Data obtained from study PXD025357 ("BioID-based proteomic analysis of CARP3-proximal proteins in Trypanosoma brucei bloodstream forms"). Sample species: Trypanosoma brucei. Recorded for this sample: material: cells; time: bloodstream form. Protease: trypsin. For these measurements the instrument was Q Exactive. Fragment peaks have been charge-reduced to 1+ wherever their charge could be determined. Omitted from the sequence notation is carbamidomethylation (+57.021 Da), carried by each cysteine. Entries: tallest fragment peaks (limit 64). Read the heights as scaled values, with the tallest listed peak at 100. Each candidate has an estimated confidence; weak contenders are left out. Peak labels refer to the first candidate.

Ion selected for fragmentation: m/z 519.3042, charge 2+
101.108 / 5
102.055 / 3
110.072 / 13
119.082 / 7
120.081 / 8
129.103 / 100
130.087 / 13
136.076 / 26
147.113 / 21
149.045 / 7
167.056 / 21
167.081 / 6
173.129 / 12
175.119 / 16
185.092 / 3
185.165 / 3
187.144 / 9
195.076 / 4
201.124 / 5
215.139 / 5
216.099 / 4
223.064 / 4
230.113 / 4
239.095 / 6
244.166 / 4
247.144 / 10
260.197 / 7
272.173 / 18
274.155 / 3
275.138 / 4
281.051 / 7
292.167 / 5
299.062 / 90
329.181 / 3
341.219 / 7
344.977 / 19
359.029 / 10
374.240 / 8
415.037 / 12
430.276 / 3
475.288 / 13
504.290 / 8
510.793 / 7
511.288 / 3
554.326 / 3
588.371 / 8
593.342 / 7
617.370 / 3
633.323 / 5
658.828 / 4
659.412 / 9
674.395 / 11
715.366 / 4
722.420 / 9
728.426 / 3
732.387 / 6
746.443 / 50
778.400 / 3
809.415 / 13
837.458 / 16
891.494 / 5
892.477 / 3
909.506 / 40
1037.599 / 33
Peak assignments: 147.113 is y1+ +K, 260.197 is y2+ +L, 374.240 is y3+ +N, 475.288 is y4+ +T, 588.371 is y5+ +L, 659.412 is y6+ +A, 746.443 is y7+ +S, 909.506 is y8+ +Y, 292.167 is b2+ +KY, 778.400 is b7+, 891.494 is b8+ +L, 129.103 is y1-H2O+, 130.087 is y1-NH3+, 728.426 is y7-H2O+, 892.477 is y8-NH3+, 274.155 is b2-H2O+, 275.138 is b2-NH3+, 101.108 is a1+, 510.793 is p-NH3++, 1037.599 is p+, 329.181 is int(LTN), 136.076 is immonium Y
Suggested sequence: KYSALTNLK [0.99]
Monoisotopic mass: 1036.5917 Da
Explained intensity: 47%
Cleavages seen: 8 of 8
Protein match: Argonaute-like protein (Tb10.406.0020, Q389P5)
Organism: Trypanosoma brucei
Neutral mass: 1036.594 Da